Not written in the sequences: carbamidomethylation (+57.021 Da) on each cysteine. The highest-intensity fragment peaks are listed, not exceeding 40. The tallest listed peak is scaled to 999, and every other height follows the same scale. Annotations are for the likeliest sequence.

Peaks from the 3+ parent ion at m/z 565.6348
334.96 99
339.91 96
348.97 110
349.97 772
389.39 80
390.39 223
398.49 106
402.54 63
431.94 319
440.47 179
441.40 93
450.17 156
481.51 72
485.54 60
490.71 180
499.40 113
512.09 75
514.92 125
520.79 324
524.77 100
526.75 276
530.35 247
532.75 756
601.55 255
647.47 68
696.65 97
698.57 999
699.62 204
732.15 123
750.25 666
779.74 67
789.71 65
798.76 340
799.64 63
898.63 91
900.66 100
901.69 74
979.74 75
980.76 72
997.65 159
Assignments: b7²⁺ = 348.97 | y6²⁺ = 349.97 | b8-H2O²⁺ = 389.39 | b8²⁺ = 398.49 | y13³⁺ = 481.51 | b10²⁺ = 499.40 | y4 = 530.35 | y15³⁺ = 532.75 | y5 = 601.55 | b13²⁺ = 647.47 | y6 = 698.57 | y6+i = 699.62 | y14²⁺ = 750.25 | y15-H2O²⁺ = 789.71 | y15²⁺ = 798.76 | y8 = 900.66 | y8+i = 901.69 | b10-H2O = 979.74 | b10 = 997.65
Top candidate: VPGAFHSVTTPAQVQR (prob. 99%)
PTMs: none
Chemical formula: C75H119N23O22
Mass error: -4.4 ppm
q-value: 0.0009

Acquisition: The analysed material came from Drosophila melanogaster. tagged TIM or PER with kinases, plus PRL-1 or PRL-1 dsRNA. Sample conditions: strain: S2; material: cells, immunoprecipitated gel band. The digesting enzyme was trypsin. Instrument used: LTQ Orbitrap Elite. Fragmentation used: CID. MS2 resolution: low (0.5 m/z tolerance).